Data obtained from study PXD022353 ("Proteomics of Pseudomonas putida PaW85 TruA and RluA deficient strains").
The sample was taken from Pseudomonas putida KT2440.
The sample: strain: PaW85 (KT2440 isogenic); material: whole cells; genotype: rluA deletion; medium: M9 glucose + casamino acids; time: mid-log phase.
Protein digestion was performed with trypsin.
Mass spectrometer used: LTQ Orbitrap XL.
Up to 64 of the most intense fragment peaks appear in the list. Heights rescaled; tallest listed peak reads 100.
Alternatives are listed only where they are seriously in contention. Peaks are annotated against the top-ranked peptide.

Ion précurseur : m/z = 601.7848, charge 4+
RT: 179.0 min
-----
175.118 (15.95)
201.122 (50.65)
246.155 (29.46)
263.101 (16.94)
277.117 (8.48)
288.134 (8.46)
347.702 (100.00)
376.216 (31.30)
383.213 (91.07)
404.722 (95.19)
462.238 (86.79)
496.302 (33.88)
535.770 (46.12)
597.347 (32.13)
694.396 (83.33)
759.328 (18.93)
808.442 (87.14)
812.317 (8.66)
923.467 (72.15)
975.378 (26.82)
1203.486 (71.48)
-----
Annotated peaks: 175.118: y1 +R, 246.155: y2 +A, 383.213: y3 +H, 496.302: y4 +L, 597.347: y5 +T, 694.396: y6 +P, 347.702: y6^2, 376.216: y7^2 +G, 808.442: y8 +G, 404.722: y8^2, 923.467: y9 +D, 462.238: y9^2, 535.770: y10^2 +F, 812.317: b7-H2O, 975.378: b8-H2O, 1203.486: b10-H2O, 263.101: FD internal, 277.117: FE internal
Best candidate: EGFETEHYIDIFDGGPTLHAR
How sure: near certain
Not ruled out: n/a
Mods: none; Formula: C108H154N28O35; Calculated monoisotopic mass: 2403.1131 Da; Source protein: Arginine N-succinyltransferase, subunit alpha (astA-II, Q88EI2); Protein's organism: Pseudomonas putida; Order not fixed by the main ion series: E1-I11